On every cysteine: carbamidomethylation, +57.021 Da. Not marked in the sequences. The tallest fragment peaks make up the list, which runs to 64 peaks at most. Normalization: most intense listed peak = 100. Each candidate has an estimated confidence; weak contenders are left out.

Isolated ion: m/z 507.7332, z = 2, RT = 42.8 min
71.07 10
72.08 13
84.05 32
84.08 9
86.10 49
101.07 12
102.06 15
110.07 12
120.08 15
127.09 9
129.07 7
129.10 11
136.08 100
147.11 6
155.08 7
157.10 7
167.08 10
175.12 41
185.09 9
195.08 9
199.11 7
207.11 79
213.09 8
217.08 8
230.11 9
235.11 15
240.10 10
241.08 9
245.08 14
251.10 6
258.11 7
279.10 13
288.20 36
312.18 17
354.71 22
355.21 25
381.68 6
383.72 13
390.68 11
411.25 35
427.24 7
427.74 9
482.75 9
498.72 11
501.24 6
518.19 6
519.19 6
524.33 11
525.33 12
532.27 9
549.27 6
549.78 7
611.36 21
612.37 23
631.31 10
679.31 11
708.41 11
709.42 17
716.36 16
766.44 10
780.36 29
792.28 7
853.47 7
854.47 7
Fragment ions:
175.12	y1
288.20	y2
532.27	y4
679.31	y5
780.36	y6
390.68	y6 2+
235.11	b2
716.36	y6-CH4SO
381.68	y6-H2O 2+
207.11	a2
498.72	precursor-H2O 2+
84.05	Imm-E-H2O
86.10	Imm-L/I
102.06	Imm-E
120.08	Imm-F
Leading candidate: SFTM[Oxidation]EDIR - 99%
PTMs: oxidation on M4
Formula: C42H67N11O16S
Mass error: +3.0 ppm
Explained intensity: 37%
Bond coverage: 5 of 7
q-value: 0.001
Source protein: Branched-chain-amino-acid aminotransferase (WBGene00109249, A0A2A6BJN8)
Residues: 350-357
Organism: Pristionchus pacificus
Likely also present: QEYDESGPSIVHR/3 at m/z 506.24, with b2 258.11, y2 312.18, y3 411.25, y4 524.33, y5 611.36, y6 708.41

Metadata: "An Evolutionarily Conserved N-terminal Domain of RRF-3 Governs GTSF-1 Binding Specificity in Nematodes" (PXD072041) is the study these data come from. Species in the dataset: Caenorhabditis briggsae and Pristionchus pacificus. The study tests whether the nematode GTSF-1 binds the RNA-dependent RNA polymerase RRF-3, rather than PIWI, across nematode species, and maps the binding domain. Immunoprecipitation with mass spectrometry of GTSF-1 from gravid adult lysates of C. briggsae and P. pacificus was compared with rabbit IgG control pull-downs or gtsf-1 deletion animals, with 4 biological replicates. Recorded for this sample: material: whole animals (gravid adults); genotype: wild type; treatment: IgG control (rabbit IgG); time: adult; extract: immunoprecipitation. The protease here was trypsin. Mass spectrometer Q Exactive Plus, fragmentation HCD.